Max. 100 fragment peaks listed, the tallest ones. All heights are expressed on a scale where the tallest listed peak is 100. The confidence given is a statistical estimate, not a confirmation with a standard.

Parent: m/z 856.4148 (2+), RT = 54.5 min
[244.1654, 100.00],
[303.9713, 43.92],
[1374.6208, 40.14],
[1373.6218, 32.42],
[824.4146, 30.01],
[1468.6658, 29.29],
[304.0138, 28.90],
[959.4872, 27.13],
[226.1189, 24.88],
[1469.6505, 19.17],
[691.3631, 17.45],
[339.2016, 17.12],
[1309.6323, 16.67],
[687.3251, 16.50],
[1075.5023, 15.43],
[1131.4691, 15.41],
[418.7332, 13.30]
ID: LPQPSDDPVSLM(ox)GDPK
Match probability: 60%
Precursor neutral mass: 1710.815 Da
Peak assignments:
244.1654 → y2
959.4872 → y9
1373.6218 → y13
687.3251 → y13++
339.2016 → b3
1468.6658 → b14
1309.6323 → y13-CH4SO
824.4146 → p-CH4SO++
226.1189 → internal PQ
1374.6208 → y13 M+1

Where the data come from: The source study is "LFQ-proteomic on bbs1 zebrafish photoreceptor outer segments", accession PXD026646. The analysed material came from Danio rerio. Recorded for this sample: material: photoreceptor outer segments (retina); genotype: bbs1 knockout; time: adult, 5 months; extract: sucrose gradient enriched outer segments. Proteins were proteolysed with trypsin. MS instrument: Q Exactive HF | fragmentation: HCD.